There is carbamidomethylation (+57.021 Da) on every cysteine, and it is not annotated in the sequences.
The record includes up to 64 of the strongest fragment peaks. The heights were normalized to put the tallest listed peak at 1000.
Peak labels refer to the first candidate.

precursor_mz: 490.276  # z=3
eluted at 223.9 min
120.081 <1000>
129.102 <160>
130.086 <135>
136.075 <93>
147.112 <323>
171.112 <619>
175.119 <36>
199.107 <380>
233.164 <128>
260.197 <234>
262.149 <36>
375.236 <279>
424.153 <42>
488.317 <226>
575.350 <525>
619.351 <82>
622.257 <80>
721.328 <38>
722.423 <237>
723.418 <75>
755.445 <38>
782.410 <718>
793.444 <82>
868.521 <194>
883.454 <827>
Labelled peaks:
ion	m/z
y1	175.119
y2	262.149
y3	375.236
y4	488.317
y5	575.350
y6	722.423
y7	793.444
a2	233.164
imm(F)	120.081
Match: FLGGTSLAFSLLSR, probability 0.99
Molecular formula: C68H109N17O19; Calculated mass: 1467.8086 Da; Protein: 5'-nucleotidase SurE (surE, Q88MF1); Location: 114-127; Measured neutral mass: 1467.806 Da

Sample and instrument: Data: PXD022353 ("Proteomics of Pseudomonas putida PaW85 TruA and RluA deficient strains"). This one is from Pseudomonas putida KT2440. Conditions of this sample: strain: PaW85 (KT2440 isogenic); material: whole cells; genotype: rluA deletion; medium: M9 glucose + casamino acids; time: mid-log phase. Proteolysis: trypsin. The instrument used was LTQ Orbitrap XL.